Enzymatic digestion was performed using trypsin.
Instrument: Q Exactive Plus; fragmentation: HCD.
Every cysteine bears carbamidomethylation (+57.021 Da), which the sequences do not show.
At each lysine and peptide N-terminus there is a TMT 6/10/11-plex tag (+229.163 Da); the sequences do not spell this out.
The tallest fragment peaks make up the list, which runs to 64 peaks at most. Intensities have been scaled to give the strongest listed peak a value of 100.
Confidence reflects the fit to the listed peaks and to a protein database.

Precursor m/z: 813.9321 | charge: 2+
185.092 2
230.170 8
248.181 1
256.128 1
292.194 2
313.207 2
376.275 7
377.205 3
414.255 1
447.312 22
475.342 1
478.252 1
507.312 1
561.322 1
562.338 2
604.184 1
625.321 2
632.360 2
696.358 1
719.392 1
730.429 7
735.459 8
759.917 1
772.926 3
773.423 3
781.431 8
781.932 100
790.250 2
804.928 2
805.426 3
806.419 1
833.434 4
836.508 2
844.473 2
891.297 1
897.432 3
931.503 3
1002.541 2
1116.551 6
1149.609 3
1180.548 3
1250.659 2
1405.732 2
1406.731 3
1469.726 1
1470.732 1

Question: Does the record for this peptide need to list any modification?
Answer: Yes. What should be reported: oxidation on M1.

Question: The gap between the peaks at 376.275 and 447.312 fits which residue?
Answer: For a gap of 71.037, the match is alanine (A), with residue mass 71.037.

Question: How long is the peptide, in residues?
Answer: Residues: 11.

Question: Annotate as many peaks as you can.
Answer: 376.275 -> y1 +K; 447.312 -> y2 +A; 562.338 -> y3 +D; 730.429 -> y5 +PA; 844.473 -> y6 +N; 931.503 -> y7 +S; 1002.541 -> y8 +A; 1149.609 -> y9 +F; 1250.659 -> y10 +T; 377.205 -> b1 +M(+15.99); 478.252 -> b2 +T; 625.321 -> b3 +F; 696.358 -> b4 +A; 897.432 -> b6 +SN; 1180.548 -> b9 +PAD; 414.255 -> b2-64; 561.322 -> b3-64; 632.360 -> b4-64; 719.392 -> b5-64; 833.434 -> b6-64; 1116.551 -> b9-64; 781.932 -> precursor-64^2; 804.928 -> precursor-18^2; 230.170 -> intact tag; 805.426 -> precursor-18^2 13C

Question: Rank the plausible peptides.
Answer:
1. M(+15.99)TFASNPADAK: 99%

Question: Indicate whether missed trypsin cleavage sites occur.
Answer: The peptide contains none.